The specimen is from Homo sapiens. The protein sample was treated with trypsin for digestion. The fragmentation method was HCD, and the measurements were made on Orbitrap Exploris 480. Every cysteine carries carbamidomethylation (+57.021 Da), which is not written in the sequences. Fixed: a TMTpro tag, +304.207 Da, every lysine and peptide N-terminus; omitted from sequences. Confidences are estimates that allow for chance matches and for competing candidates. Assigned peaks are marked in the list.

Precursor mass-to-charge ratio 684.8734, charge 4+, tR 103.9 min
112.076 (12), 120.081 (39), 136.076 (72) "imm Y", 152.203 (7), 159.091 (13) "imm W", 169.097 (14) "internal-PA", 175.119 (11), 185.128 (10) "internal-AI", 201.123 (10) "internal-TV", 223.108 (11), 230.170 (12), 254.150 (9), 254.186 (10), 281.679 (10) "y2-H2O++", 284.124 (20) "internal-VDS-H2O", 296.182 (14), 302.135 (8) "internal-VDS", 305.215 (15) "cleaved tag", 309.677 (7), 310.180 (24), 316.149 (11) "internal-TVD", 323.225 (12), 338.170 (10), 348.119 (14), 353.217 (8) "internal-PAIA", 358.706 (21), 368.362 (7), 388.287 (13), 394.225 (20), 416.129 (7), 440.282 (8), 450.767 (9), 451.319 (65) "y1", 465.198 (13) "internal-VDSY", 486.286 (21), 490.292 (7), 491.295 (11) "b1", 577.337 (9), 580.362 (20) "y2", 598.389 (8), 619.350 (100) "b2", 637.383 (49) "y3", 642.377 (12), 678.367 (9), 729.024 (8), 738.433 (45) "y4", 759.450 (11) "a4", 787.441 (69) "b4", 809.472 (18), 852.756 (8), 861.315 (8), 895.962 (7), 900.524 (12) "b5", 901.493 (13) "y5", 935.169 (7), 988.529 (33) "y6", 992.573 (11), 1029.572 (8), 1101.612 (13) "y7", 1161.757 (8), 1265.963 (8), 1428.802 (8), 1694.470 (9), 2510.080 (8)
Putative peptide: WQPAIATVDSYVISYTGEK
How sure: 99%
Lower-ranked matches: n/a
Backbone bonds with an ion: 11 of 18
Protein: Tenascin (TNC, P24821)
Protein positions: 1819-1837
Species: Homo sapiens
Neutral mass: 2735.464 Da
Order not shown by the fragments: P3-A4, A6-V12